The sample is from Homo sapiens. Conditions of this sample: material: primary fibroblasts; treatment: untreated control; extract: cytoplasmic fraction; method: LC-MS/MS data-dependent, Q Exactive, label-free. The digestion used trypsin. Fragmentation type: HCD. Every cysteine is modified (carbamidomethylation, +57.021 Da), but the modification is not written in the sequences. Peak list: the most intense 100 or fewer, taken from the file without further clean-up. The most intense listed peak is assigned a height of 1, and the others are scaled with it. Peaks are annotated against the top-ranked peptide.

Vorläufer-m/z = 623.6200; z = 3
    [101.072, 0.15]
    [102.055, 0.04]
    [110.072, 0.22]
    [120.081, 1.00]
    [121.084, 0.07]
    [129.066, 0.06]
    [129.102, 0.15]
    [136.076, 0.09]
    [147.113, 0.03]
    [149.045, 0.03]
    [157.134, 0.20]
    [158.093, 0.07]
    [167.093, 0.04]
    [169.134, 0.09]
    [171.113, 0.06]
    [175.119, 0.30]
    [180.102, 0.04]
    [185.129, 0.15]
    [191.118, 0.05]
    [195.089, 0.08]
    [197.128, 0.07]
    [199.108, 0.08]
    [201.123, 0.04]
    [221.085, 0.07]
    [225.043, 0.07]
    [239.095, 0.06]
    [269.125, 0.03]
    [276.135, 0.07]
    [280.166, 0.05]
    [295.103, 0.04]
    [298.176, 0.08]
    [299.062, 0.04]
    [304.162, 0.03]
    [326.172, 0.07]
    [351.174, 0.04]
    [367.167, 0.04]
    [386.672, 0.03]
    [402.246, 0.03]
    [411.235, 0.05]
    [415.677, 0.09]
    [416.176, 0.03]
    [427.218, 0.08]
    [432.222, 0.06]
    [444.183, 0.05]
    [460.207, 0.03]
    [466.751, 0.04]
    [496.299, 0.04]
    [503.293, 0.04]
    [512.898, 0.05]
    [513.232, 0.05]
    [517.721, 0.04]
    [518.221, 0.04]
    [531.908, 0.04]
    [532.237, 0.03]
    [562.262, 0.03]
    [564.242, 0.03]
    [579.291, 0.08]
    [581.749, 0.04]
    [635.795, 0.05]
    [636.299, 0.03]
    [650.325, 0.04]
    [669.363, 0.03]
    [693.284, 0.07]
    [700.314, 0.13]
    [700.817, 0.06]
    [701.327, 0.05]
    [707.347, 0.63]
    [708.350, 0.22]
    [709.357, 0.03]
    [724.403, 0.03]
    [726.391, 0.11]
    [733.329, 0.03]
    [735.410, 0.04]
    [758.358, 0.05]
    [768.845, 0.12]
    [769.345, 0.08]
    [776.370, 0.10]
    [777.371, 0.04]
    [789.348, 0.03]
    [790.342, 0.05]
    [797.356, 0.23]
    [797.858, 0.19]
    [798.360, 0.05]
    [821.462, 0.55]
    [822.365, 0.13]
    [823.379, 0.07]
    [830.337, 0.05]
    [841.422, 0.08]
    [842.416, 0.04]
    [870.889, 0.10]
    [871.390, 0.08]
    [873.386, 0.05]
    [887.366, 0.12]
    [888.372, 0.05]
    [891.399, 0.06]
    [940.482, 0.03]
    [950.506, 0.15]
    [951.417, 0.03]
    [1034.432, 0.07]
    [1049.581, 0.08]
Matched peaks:
mz,ion
175.12,y1 +R
304.16,y2 +E
432.22,y3 +Q
579.29,y4 +F
650.33,y5 +A
707.35,y6 +G
951.42,y8 +EN[+0.9840]
635.80,y10++ +RY
700.31,y11++ +E
768.85,y12++ +H
797.36,y13++ +G
531.91,y13+++
870.89,y14++ +F
129.07,b2 +GA
276.14,b3 +F
581.75,b10++
158.09,y1-NH3
562.26,y4-NH3
101.07,a2
167.09,internal-GH-CO
195.09,internal-GH
564.24,internal-RYEN[+0.9840]
102.06,imm E
110.07,imm H
120.08,imm F
136.08,imm Y
121.08,imm F M+1
532.24,y13+++ M+1
636.30,y10++ M+1
700.82,y11++ M+1
708.35,y6 M+1
709.36,y6 M+2
769.35,y12++ M+1
797.86,y13++ M+1
798.36,y13++ M+2
871.39,y14++ M+1
ID: GAFGHERYEN[+0.9840]GAFQER
Confidence: 90%
Other candidates: none found
Modifications: deamidation on N10; Theoretical neutral mass: 1867.8238 Da; Bond coverage: 12 of 15; From protein: Thymidylate kinase (DTYMK, P23919); Precursor neutral mass: 1867.838 Da; Residues whose order the peaks leave open: G1-A2, R7-Y8, E9-N10